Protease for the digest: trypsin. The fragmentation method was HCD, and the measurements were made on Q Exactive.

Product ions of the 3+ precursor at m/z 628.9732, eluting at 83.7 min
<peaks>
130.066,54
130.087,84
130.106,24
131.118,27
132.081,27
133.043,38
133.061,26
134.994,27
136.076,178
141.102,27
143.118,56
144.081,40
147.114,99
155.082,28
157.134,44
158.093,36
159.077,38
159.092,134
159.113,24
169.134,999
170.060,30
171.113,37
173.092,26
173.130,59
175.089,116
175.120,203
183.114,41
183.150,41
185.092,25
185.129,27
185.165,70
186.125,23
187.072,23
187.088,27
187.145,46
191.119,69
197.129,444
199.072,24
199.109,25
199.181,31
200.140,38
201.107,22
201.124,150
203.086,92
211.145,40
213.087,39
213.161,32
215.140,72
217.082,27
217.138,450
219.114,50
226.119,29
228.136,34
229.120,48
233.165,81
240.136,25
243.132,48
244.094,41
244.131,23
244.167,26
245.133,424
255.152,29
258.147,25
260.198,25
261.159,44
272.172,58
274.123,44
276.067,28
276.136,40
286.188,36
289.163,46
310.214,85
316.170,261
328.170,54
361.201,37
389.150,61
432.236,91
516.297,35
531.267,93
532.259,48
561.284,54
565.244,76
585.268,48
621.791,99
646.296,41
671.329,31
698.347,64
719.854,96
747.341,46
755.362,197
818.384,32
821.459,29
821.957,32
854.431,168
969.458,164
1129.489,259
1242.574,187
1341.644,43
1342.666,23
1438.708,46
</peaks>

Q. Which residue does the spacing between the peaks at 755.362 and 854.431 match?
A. Here the gap is 99.069, a match for valine (V) with its residue mass of 99.068.

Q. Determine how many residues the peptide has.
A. A total of 16 residues.

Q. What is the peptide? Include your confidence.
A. LMAMPVIC[+57.0215]DVGHEAWR (0.99)

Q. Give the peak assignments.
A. 133.043 is imm C(cam) | 158.093 is y1-17 | 159.092 is imm W | 175.120 is y1 | 217.138 is a2 | 245.133 is b2 | 310.214 is int. PVI | 316.170 is b3 | 328.170 is int. MPV | 361.201 is y2 | 389.150 is int. IC[+57.0215]D | 432.236 is y3 | 561.284 is y4 | 565.244 is y9(2+) | 621.791 is y10(2+) | 671.329 is y11(2+) | 698.347 is y5 | 719.854 is y12(2+) | 755.362 is y6 | 854.431 is y7 | 969.458 is y8 | 1129.489 is y9 | 1242.574 is y10 | 1341.644 is y11 | 1438.708 is y12

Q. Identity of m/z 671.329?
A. That peak, m/z 671.329, is y11(2+): the last 11 residues (VICDVGHEAWR), charge 2+.